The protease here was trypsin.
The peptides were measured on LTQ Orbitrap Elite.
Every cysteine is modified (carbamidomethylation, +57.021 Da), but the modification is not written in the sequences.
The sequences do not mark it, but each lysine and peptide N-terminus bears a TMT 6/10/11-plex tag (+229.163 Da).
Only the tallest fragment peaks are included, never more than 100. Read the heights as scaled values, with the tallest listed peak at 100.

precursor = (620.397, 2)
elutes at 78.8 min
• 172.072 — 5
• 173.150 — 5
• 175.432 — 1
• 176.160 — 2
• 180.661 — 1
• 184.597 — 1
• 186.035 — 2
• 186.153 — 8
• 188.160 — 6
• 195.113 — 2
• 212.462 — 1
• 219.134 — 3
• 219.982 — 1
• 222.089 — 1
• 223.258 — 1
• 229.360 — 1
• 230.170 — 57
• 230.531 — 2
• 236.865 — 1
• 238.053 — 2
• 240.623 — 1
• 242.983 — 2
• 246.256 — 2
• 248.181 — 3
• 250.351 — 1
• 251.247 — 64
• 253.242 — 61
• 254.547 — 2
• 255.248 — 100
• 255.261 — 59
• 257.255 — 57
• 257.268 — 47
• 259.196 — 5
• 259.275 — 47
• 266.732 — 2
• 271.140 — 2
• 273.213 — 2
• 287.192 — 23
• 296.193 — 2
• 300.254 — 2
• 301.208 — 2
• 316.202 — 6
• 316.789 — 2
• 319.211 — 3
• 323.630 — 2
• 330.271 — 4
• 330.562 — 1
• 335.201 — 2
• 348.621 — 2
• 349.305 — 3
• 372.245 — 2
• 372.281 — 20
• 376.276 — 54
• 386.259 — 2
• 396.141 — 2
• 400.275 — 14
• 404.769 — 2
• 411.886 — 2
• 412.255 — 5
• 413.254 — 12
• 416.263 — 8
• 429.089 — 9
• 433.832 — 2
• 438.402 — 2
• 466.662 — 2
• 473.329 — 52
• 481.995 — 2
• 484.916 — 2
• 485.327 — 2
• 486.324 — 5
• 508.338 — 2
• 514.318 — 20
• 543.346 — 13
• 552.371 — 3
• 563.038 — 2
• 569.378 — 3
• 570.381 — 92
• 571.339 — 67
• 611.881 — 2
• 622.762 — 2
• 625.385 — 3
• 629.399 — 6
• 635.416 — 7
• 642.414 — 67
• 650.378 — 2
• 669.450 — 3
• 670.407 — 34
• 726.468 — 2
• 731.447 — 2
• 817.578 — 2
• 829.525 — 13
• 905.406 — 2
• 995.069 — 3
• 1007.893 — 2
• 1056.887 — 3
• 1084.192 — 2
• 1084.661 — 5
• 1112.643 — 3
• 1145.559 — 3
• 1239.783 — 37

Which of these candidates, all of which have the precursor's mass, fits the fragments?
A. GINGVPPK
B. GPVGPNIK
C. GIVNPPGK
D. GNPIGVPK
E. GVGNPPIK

Candidate A, GINGVPPK. The counts of b and y ions that match are 10 for A, 2 for B, 3 for C, 3 for D and 3 for E.

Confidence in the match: 0.99
Marked peaks: 376.276 = y1 | 473.329 = y2 | 570.381 = y3 | 669.450 = y4 | 726.468 = y5 | 287.192 = b1 | 400.275 = b2 | 514.318 = b3 | 571.339 = b4 | 670.407 = b5 | 552.371 = y3-H2O | 259.196 = a1 | 372.281 = a2 | 486.324 = a3 | 543.346 = a4 | 642.414 = a5 | 611.881 = parent-NH3²⁺ | 1239.783 = parent | 271.140 = int(NGV) | 230.170 = tag ion